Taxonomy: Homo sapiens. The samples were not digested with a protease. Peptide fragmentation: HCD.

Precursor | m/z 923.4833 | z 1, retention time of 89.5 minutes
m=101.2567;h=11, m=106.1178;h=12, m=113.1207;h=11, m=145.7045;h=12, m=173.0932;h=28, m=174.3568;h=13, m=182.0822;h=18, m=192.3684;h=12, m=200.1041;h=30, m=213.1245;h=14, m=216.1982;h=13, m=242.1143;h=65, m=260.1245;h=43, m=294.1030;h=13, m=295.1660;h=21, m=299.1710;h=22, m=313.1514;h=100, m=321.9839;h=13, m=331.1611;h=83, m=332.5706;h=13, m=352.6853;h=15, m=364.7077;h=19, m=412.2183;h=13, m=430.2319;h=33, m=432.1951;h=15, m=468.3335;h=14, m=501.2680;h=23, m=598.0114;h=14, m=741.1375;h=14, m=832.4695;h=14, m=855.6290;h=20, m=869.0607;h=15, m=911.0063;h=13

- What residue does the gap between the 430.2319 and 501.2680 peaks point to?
  Gap 71.0361: alanine (A), residue mass 71.0371.

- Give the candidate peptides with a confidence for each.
  1. SATAVAQLY [99%]

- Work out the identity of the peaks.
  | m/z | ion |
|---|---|
| 173.0932 | internal AT |
| 182.0822 | y1 |
| 200.1041 | internal AQ |
| 260.1245 | b3 |
| 295.1660 | y2 |
| 299.1710 | internal VAQ |
| 313.1514 | b4-H2O |
| 331.1611 | b4 |
| 412.2183 | b5-H2O |
| 430.2319 | b5 |
| 501.2680 | b6 |

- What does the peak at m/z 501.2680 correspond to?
  m/z 501.2680 is b6: the first 6 residues (SATAVA), charge 1+.

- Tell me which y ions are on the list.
  y1 and y2.

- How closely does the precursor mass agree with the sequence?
  0.0 ppm, based on a calculated m/z of 923.4833.